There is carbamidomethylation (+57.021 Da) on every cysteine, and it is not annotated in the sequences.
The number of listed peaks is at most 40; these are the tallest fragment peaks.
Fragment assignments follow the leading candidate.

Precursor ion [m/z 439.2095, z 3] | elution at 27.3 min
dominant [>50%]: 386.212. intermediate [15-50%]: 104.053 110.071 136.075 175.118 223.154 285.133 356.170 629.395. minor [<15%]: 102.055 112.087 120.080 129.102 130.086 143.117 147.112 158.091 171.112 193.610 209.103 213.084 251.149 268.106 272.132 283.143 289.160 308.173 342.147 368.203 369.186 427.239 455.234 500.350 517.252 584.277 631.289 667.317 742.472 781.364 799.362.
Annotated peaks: 175.118 y1+ +R; 289.160 y2+ +N; 386.212 y3+ +P; 193.610 y3++; 517.252 y4+ +M; 631.289 y5+ +N; 285.133 b2+ +FH; 356.170 b3+ +A; 455.234 b4+ +V; 584.277 b5+ +E; 799.362 b7+ +TN; 158.091 y1-NH3+; 272.132 y2-NH3+; 368.203 y3-H2O+; 369.186 y3-NH3+; 667.317 b6-H2O+; 781.364 b7-H2O+; 143.117 int AV-CO; 171.112 int AV; 209.103 int HA; 102.055 imm. E; 104.053 imm. M; 110.071 imm. H; 112.087 imm. R-NH3; 120.080 imm. F
Top candidate: FHAVETNMPNR
Probability correct: 99%
Next best: none found
Mods: none
Chemical formula: C56H86N18O17S
Theoretical neutral mass: 1314.6139 Da
Intensity explained: 76%
Bond coverage: 9 of 10
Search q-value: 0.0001
Protein match: Nif-specific regulatory protein NifA (nifA, A0A0K2GIZ6)
Taxon: Nitrospira moscoviensis
Precursor neutral mass: 1314.607 Da
Residues the ladder does not order: F1-H2

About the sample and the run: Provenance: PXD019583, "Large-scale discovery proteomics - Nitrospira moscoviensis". The sample was sourced from Nitrospira moscoviensis. Conditions of this sample: run type: fraction series; strain: M-1; genome: NZ_CP011801.1; material: cells; medium: NOB mineral salts medium with nitrite; setting: membrane bioreactor, steady state; extract: soluble protein fraction, high pH reversed-phase fractionated; fraction: high pH fraction 4. Peptides were produced with trypsin as the protease. The instrument in this experiment was Q Exactive.